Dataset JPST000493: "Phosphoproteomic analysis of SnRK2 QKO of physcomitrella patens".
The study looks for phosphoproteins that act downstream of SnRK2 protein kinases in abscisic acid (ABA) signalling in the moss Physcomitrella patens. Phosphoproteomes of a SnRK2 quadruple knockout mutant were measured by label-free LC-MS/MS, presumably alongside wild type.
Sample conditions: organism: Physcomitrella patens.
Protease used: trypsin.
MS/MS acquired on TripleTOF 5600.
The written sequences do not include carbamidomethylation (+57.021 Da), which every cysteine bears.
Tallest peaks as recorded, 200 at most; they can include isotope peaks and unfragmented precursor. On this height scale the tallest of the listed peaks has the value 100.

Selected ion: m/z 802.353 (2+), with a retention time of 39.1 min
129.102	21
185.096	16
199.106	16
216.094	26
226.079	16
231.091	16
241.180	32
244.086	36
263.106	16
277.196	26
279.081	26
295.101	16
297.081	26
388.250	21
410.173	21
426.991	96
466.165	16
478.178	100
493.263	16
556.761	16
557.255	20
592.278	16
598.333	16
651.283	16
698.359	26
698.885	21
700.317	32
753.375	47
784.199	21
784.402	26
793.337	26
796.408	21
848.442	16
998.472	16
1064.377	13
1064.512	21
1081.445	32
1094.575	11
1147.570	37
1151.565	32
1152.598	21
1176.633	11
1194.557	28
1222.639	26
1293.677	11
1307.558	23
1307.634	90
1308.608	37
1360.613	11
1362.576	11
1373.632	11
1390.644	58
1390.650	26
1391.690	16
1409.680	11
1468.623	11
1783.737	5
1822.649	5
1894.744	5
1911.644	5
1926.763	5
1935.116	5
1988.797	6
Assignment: NENDTELHQILT(+79.97)P
Confidence: 99%
Competing matches: -
Calculated monoisotopic mass: 1602.6927 Da; Matched intensity: 28%; Bonds covered: 4 of 12; Observed mass: 1602.691 Da
Peak assignments:
- 199.106: y2-H3PO4
- 216.094: a2
- 226.079: b2-H2O
- 279.081: y2-H2O
- 297.081: y2
- 410.173: y3
- 753.375: p-H3PO4++
- 793.337: p-H2O++
- 1081.445: b9
- 1194.557: b10
- 1307.634: b11
- 1360.613: y11
- 1390.650: b12-H3PO4
- 1391.690: y12-H3PO4